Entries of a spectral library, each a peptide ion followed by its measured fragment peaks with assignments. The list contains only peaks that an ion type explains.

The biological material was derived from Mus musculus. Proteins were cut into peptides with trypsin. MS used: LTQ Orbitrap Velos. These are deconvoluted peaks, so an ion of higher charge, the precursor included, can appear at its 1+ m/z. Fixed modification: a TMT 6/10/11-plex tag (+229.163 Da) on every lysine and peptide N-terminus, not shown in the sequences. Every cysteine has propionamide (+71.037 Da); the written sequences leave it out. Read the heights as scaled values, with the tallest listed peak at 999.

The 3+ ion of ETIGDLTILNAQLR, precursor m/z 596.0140
peak 1072.618 50 (b8)
peak 959.531 336 (b7)
peak 941.517 354 (b7-H2O)
peak 928.560 176 (y8)
peak 858.479 278 (b6)
peak 827.510 386 (y7)
peak 745.395 958 (b5)
peak 714.429 999 (y6)
peak 697.403 41 (y6-NH3)
peak 630.372 72 (b4)
peak 601.344 751 (y5)
peak 573.343 139 (b3)
peak 487.301 164 (y4)
peak 460.262 86 (b2)
peak 416.263 64 (y3)
peak 288.205 37 (y2)
peak 215.140 52 (internal TI)
peak 197.129 60 (internal TI-H2O)
peak 187.145 74 (internal TI-CO)
peak 175.119 96 (y1)
ID confidence: 99%